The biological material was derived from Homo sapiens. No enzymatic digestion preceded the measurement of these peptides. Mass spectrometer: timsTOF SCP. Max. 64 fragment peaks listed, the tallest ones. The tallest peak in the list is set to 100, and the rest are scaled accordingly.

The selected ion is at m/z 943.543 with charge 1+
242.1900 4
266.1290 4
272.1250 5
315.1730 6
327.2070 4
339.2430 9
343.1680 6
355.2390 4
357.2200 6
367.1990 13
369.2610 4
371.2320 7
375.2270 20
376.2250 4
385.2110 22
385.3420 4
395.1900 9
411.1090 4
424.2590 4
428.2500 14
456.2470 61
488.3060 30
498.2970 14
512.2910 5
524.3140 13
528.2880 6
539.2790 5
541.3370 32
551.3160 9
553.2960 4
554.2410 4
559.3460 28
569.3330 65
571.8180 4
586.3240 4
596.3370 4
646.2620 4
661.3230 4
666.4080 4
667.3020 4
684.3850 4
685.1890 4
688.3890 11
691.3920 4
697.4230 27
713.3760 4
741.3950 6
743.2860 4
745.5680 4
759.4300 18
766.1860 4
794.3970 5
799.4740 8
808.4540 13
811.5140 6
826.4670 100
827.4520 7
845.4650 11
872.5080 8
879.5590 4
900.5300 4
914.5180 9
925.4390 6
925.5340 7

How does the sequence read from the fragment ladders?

The precursor at m/z 943.543, charge 1+, has a neutral mass of 942.536 Da.

y ladder from the C-terminus, baseline water + proton = 19.018:
y(n) 375.2270: +356.2092 = an open gap
y(n) 488.3060: +113.0790 = L/I
y(n) 559.3460: +71.0400 = A
y(n) 688.3890: +129.0430 = E
y(n) 759.4300: +71.0410 = A
y(n) 872.5080: +113.0780 = L/I
Gap between the last y ion and the whole peptide (MH+): 71.03 = A

The b series is read from the N-terminus and starts from a proton (1.007):
b(n) 385.2110: +384.2037 = an open gap
b(n) 456.2470: +71.0360 = A
b(n) 569.3330: +113.0860 = L/I
b(n) 697.4230: +128.0900 = K
b(n) 826.4670: +129.0440 = E
Remainder from the last b ion to MH+ minus water: 99.07 = V

The match is the peptide ALAEALKEV. Its calculated mass is 942.539 Da. The steps do not tell L from I, so the letters chosen there are not shown by the ladders.

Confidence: firm
Annotation: 826.4670 -> b8; 569.3330 -> b6; 456.2470 -> b5; 541.3370 -> y5-H2O; 488.3060 -> y4; 559.3460 -> y5; 697.4230 -> b7; 385.2110 -> b4; 375.2270 -> y3; 759.4300 -> y7; 428.2500 -> a5; 808.4540 -> b8-H2O; 367.1990 -> b4-H2O; 688.3890 -> y6; 551.3160 -> b6-H2O; 872.5080 -> y8; 371.2320 -> int(LKE); 925.5340 -> p-H2O; 357.2200 -> y3-H2O; 272.1250 -> int(AEA); 242.1900 -> int(LK); 376.2250 -> y3 iso1